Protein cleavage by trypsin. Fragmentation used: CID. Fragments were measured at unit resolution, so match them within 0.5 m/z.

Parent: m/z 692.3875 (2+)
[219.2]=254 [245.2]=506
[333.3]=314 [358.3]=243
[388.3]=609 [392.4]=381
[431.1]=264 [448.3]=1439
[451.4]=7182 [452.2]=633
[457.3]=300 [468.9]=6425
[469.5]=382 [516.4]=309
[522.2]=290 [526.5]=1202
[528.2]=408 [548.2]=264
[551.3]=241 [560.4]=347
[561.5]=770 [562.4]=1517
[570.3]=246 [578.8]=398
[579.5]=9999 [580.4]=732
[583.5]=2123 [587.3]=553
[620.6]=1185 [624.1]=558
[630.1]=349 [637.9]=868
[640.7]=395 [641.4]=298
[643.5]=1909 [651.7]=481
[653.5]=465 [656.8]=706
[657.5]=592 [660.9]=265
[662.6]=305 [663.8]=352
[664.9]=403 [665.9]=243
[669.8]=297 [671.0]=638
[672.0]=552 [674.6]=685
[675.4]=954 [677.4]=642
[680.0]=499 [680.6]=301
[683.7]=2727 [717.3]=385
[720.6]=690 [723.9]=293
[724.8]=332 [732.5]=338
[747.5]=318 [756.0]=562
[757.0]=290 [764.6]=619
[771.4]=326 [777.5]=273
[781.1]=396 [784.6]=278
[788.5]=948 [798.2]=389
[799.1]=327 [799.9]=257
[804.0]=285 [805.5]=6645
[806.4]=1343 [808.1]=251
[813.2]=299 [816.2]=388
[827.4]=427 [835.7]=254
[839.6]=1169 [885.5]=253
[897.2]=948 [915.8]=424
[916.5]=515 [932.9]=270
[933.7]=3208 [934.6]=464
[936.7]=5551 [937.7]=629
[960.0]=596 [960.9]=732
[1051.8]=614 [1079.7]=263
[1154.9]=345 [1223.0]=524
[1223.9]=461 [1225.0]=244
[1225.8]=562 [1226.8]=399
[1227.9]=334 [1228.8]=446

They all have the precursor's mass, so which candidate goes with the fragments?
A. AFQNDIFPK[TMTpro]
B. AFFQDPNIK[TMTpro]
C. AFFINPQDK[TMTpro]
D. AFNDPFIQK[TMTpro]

D = AFNDPFIQK[TMTpro]. Ion matches (b and y): 7 for A, 6 for B, 5 for C and 14 for D.

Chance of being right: 99%
Annotation: b2 at 219.2 | b3 at 333.3 | b4 at 448.3 | y1 at 451.4 | y5^2+ at 468.9 | y6^2+ at 526.5 | y2-NH3 at 562.4 | y2 at 579.5 | y2 isotope at 580.4 | y7^2+ at 583.5 | b6-NH3 or y3-NH3 at 675.4 | precursor-H2O^2+ at 683.7 | b7-NH3 at 788.5 | b7 at 805.5 | b7 isotope at 806.4 | y4 at 839.6 | b8-NH3 at 916.5 | b8 at 933.7 | b8 isotope at 934.6 | y5 at 936.7 | y5 isotope at 937.7